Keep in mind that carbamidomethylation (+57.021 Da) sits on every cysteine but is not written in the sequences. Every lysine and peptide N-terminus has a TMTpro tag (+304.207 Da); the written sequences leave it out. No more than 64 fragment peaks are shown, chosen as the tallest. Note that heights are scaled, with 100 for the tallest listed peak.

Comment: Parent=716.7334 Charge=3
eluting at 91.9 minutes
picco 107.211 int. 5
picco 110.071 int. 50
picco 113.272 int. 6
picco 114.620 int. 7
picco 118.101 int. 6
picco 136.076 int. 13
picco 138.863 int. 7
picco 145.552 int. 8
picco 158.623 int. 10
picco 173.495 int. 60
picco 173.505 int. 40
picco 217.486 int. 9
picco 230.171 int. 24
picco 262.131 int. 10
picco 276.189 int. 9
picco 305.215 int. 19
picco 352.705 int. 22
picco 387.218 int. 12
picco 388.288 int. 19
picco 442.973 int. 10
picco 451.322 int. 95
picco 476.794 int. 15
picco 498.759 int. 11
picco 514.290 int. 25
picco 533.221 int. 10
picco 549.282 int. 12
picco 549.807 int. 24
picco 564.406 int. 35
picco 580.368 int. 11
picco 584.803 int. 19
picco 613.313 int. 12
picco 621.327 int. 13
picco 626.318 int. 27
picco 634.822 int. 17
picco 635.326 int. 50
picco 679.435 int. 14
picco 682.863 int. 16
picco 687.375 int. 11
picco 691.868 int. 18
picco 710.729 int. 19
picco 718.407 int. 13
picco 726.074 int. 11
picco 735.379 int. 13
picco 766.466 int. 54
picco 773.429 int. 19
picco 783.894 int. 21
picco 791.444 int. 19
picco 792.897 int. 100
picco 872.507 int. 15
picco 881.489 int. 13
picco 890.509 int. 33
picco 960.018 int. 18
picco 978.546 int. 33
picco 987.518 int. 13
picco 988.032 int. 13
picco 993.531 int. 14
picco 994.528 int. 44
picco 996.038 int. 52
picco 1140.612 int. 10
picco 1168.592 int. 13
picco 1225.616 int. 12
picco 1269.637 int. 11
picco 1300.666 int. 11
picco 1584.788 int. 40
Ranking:
1) QRDYETATLSDIK 99%
Formula: C81[13C]14H156N20[15N]4O31
Mass error: +3.0 ppm
Cleavages seen: 9 of 12
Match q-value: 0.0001
Source protein: Alpha-actinin-4 (Actn4, P57780)
Location: 439-451
Order not shown by the fragments: Q1-D3, Y4-E5
What each peak is: immonium Y at 136.076 | tag ion at 305.215 | b3++ at 352.705 | y1 at 451.322 | b5++ at 498.759 | b6++ at 549.282 | y2 at 564.406 | b7++ at 584.803 | b8-H2O++ at 626.318 | b8++ at 635.326 | y3 at 679.435 | b9-H2O++ at 682.863 | b3-NH3 at 687.375 | b9++ at 691.868 | precursor-H2O+++ at 710.729 | b10++ at 735.379 | y4 at 766.466 | b11-H2O++ at 783.894 | b11++ at 792.897 | b7 at 1168.592 | b8 at 1269.637 | b11 at 1584.788
Likely interfering peptide: WQATVHAAPSVDEK (3+), giving y2 at 580.368 | b4 at 791.444 | y5 at 881.489 | b5 at 890.509 | y6 at 978.546

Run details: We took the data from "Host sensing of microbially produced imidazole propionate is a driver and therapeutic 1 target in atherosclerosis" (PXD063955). Source species: Mus musculus. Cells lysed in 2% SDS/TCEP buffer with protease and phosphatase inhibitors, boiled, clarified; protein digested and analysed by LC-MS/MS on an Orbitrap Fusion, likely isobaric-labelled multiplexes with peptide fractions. Proteins were digested with trypsin. Instrument: Orbitrap Fusion; fragmentation: HCD.